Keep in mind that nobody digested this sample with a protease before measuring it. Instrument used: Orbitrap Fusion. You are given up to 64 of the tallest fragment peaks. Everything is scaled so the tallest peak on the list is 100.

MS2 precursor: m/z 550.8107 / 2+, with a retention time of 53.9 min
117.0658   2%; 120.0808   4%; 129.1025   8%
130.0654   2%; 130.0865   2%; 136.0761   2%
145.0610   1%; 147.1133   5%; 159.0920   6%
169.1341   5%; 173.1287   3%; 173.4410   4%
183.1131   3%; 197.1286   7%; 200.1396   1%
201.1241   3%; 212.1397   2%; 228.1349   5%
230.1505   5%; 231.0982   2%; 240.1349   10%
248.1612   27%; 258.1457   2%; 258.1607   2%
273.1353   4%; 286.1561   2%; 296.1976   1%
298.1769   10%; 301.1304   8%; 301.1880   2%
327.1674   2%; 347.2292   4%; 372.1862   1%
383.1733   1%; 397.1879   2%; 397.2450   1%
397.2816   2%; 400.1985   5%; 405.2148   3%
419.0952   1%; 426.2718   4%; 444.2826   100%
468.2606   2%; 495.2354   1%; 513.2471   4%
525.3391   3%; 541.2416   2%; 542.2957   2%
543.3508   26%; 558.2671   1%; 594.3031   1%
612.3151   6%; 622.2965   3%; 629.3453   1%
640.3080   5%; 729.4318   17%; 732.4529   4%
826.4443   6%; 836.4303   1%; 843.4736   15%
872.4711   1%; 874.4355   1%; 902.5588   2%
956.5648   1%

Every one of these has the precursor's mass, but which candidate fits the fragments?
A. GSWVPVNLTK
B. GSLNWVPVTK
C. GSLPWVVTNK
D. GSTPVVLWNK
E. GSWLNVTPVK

It is B, GSLNWVPVTK.

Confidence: almost certain
Ions assigned: 444.2826 = y(4) | 248.1612 = y(2) | 543.3508 = y(5) | 729.4318 = y(6) | 843.4736 = y(7) | 240.1349 = b(3)-H2O | 298.1769 = int(PVT) | 129.1025 = y(1)-H2O | 301.1304 = int(NW) | 197.1286 = int(VP) | 159.0920 = imm. W | 826.4443 = y(7)-NH3 | 228.1349 = int(LN) | 147.1133 = y(1) | 400.1985 = int(NWV) | 640.3080 = b(6)-NH3 | 169.1341 = int(VP-CO) | 230.1505 = a(3) | 426.2718 = y(4)-H2O | 273.1353 = int(NW-CO) | 347.2292 = y(3) | 173.1287 = int(SL-CO) | 525.3391 = y(5)-H2O | 201.1241 = int(SL) | 183.1131 = int(SL-H2O) | 130.0865 = y(1)-NH3 | 541.2416 = b(5)-NH3 | 542.2957 = prec-NH3^2 | 258.1607 = int(WV-CO) | 117.0658 = a(2) | 258.1457 = b(3) | 286.1561 = int(WV) | 558.2671 = b(5) | 145.0610 = b(2) | 956.5648 = y(8) | 372.1862 = b(4) | 836.4303 = b(8)-NH3 | 296.1976 = int(VPV) | 397.2450 = int(VPVT) | 200.1396 = int(LN-CO)